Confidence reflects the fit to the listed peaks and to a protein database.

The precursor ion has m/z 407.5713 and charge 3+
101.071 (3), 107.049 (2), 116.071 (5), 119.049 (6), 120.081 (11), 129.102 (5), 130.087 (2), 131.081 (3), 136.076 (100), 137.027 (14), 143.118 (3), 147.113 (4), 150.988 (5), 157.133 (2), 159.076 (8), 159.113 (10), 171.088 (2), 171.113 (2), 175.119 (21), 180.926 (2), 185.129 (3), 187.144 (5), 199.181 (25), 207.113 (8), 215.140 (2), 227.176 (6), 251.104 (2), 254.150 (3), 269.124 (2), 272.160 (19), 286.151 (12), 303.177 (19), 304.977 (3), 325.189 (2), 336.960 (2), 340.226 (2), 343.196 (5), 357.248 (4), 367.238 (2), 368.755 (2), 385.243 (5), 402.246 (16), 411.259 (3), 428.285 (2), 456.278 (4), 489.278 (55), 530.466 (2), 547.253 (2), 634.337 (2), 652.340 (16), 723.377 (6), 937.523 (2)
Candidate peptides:
  LITGLAYSVQR - high
Chemical formula: C55H93N15O16
Monoisotopic mass: 1219.6925 Da
Precursor error: -0.3 ppm
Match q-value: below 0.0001
Protein: Fructose-1,6-bisphosphatase class 3 (fbp, Q45597)
Protein's organism: Bacillus subtilis
Observed mass: 1219.692 Da
Peaks accounted for:
101.071 3 Q immonium
107.049 2 ?
116.071 5 ?
119.049 6 ?
120.081 11 ?
129.102 5 ?
130.087 2 ?
131.081 3 int. TG-CO
136.076 100 Y immonium
137.027 14 ?
143.118 3 int. GL-CO
147.113 4 ?
150.988 5 ?
157.133 2 int. LA-CO
159.076 8 int. TG
159.113 10 ?
171.088 2 ?
171.113 2 int. GL
175.119 21 y1
180.926 2 ?
185.129 3 int. LA
187.144 5 int. IT-CO
199.181 25 a2
207.113 8 ?
215.140 2 int. IT
227.176 6 b2
251.104 2 int. YS
254.150 3 int. ITG-H2O
269.124 2 ?
272.160 19 int. ITG
286.151 12 y2-NH3
303.177 19 y2
304.977 3 ?
325.189 2 ?
336.960 2 ?
340.226 2 ?
343.196 5 int. TGLA
357.248 4 a4
367.238 2 b4-H2O
368.755 2 ?
385.243 5 b4
402.246 16 y3
411.259 3 ?
428.285 2 ?
456.278 4 ?
489.278 55 y4
530.466 2 ?
547.253 2 ?
634.337 2 y5-H2O
652.340 16 y5
723.377 6 y6
937.523 2 ?

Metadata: The sample was sourced from Bacillus subtilis subsp. subtilis str. 168. The digestion used trypsin. Spectra were acquired on Q Exactive.